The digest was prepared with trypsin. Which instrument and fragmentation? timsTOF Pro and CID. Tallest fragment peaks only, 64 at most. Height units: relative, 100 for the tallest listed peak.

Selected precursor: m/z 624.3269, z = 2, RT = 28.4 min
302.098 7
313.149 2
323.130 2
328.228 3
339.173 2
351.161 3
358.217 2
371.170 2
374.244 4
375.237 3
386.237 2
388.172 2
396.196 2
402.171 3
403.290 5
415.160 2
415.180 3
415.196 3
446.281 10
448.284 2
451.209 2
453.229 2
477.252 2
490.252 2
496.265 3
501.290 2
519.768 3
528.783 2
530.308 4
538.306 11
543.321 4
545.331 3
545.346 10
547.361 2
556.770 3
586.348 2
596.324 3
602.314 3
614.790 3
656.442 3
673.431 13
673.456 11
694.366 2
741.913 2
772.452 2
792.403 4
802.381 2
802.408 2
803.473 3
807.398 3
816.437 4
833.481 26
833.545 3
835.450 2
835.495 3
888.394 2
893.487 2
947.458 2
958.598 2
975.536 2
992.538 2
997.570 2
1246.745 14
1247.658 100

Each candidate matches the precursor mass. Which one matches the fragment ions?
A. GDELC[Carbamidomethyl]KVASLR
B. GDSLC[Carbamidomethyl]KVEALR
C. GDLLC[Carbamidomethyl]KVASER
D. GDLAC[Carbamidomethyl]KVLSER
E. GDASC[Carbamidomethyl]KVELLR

A: GDELC[Carbamidomethyl]KVASLR.

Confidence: 0.99
Annotation:
b3 302.098
y3-17 358.217
y3 375.237
b4 415.180
y4 446.281
internal LC[Carbamidomethyl]KV 501.290
y9^2 538.306
y5 545.346
y6 673.431
b7 802.381
y7-17 816.437
y7 833.481